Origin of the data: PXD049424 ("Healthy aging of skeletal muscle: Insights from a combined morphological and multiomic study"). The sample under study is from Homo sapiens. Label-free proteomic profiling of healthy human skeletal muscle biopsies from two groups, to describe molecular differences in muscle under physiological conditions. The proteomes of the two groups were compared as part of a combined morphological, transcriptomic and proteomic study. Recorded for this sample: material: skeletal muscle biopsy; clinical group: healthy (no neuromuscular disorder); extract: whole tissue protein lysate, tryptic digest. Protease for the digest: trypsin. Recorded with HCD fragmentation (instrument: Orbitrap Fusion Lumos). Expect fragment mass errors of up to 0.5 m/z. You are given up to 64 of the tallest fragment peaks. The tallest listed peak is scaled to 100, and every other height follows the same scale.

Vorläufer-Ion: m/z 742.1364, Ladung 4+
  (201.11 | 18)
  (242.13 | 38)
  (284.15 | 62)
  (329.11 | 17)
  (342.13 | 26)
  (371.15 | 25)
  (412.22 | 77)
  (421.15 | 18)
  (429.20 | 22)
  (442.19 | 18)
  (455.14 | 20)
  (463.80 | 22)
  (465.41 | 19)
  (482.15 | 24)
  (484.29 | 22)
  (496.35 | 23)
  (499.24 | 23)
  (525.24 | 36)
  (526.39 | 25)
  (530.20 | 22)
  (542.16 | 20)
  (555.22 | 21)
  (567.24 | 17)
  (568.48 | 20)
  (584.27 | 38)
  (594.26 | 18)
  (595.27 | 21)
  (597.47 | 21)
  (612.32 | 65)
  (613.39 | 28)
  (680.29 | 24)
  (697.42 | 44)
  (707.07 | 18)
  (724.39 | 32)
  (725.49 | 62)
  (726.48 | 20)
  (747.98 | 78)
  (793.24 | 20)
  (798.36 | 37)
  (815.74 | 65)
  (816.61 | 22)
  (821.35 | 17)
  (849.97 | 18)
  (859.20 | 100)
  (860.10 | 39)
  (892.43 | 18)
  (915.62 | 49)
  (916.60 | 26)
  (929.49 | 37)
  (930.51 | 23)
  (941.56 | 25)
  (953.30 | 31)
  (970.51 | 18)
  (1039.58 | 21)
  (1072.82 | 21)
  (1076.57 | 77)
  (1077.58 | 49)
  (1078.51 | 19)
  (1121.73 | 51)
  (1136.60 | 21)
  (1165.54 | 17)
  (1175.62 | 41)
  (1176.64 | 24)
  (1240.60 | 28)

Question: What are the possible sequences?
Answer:
1. LQAELGIPGEQISPEDIVFMTIYHHK (prob. 0.99)

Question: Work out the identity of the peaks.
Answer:
242.13,b2
284.15,y2
421.15,y3
442.19,b4
465.41,y7++
555.22,b5
584.27,y4
594.26,b6-H2O
595.27,b6-NH3
612.32,b6
613.39,b6 iso1
697.42,y5
725.49,b7
726.48,b7 iso1
747.98,y19+++
798.36,y6
815.74,y13++
849.97,y14-H2O++
859.20,y14++
915.62,y15++
929.49,y7
930.51,y7 iso1
970.51,y16-H2O++
1072.82,y18++
1076.57,y8
1077.58,y8 iso1
1136.60,b11
1175.62,y9
1176.64,y9 iso1

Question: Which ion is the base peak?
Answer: You are looking at y14++ at m/z 859.20, which corresponds to the last 14 residues (SPEDIVFMTIYHHK), charge 2+.

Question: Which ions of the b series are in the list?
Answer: b2, b4, b5, b6, b7 and b11.

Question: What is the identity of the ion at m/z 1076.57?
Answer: m/z 1076.57: y8, the last 8 residues (FMTIYHHK), charge 1+.

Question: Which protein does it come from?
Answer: Isopentenyl-diphosphate delta-isomerase 2 (IDI2, Q9BXS1), residues 112 to 137.